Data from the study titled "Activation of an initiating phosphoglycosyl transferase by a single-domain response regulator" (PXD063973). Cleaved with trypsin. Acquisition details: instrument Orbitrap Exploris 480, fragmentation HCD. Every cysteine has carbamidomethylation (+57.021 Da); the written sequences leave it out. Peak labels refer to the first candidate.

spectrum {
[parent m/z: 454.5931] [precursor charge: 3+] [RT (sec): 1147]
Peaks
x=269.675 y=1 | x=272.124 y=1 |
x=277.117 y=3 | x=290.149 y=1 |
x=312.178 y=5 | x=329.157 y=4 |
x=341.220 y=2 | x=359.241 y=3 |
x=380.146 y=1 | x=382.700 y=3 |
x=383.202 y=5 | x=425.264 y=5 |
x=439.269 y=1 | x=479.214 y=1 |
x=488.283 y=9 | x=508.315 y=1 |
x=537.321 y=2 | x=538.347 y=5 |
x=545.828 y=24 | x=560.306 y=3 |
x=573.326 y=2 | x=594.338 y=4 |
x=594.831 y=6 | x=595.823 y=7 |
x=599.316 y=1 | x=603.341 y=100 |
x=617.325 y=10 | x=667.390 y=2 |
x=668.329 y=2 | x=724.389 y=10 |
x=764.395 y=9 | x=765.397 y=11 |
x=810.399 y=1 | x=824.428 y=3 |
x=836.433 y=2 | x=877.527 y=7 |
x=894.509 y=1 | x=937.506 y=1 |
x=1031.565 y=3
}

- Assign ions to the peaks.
  312.18 (y2 +HR), 425.26 (y3 +I), 538.35 (y4 +L), 269.68 (y4 2+), 667.39 (y5 +E), 877.53 (y7 +PL), 439.27 (y7 2+), 545.83 (y9 2+ +GR), 603.34 (y10 2+ +D), 272.12 (b3 +GVD), 824.43 (b8), 937.51 (b9 +L), 594.34 (b11 2+ +IH), 508.32 (y8-H2O 2+), 537.32 (y9-NH3 2+), 594.83 (y10-NH3 2+), 329.16 (int(DGR))

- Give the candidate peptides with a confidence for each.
  GVDGRPLELIHR
Probability: 0.99
Not ruled out: n/a